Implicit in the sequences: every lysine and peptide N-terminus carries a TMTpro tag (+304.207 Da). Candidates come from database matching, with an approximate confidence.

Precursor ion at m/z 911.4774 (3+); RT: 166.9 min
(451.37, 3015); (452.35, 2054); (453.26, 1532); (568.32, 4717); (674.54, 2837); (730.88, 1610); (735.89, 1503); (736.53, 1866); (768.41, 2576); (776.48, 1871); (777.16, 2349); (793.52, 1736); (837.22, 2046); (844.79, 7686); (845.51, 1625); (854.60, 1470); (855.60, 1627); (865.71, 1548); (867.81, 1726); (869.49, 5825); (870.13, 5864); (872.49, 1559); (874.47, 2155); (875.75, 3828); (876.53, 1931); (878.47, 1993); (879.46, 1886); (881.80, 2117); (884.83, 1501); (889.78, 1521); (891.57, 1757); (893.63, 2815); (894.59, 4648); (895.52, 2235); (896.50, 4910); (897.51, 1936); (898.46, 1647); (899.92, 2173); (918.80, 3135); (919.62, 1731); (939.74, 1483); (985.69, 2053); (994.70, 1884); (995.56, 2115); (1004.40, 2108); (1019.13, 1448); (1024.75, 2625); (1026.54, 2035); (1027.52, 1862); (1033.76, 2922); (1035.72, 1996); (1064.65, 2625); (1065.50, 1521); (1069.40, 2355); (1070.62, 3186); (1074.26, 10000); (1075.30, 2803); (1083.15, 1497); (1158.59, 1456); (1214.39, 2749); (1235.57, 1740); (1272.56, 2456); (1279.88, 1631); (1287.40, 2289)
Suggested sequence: FPLMTPQDLINYVQTVDFMR (near certain)
Modifications: only the fixed ones; Intensity explained: 40%; Bonds covered: 12 of 19; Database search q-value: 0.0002; Protein: Kelch-like protein 9 (KLHL9, Q9P2J3); Position in protein: 242-261; Taxon: Homo sapiens; Precursor neutral mass: 2731.410 Da
Labelled peaks:
y3	453.26
y4	568.32
b10++	730.88
y6	768.41
b4	793.52
b12++	869.49
y7-H2O	878.47
b5	894.59
b5 13C	895.52
y7	896.50
y7 13C	897.51
b13++	918.80
y8	995.56
b15-H2O++	1024.75
b15++	1033.76
b16-H2O++	1074.26
b16++	1083.15
y9	1158.59
b18++	1214.39
y10	1272.56
b19++	1279.88

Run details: Sampled organism(s): Homo sapiens. HEK293T cells were subjected to Torin1 treatment or withdrawal of single amino acids, and newly synthesized proteins were labelled with azidohomoalanine, enriched on streptavidin and quantified by TMTpro 16plex. The sample: strain: HEK293T; material: cultured cells; extract: AHA-labelled newly synthesized proteins, streptavidin enrichment. The peptides come from proteins digested with trypsin. Which instrument and fragmentation? Orbitrap Fusion Lumos and CID. Low-resolution MS/MS; allow 0.5 m/z on fragment masses.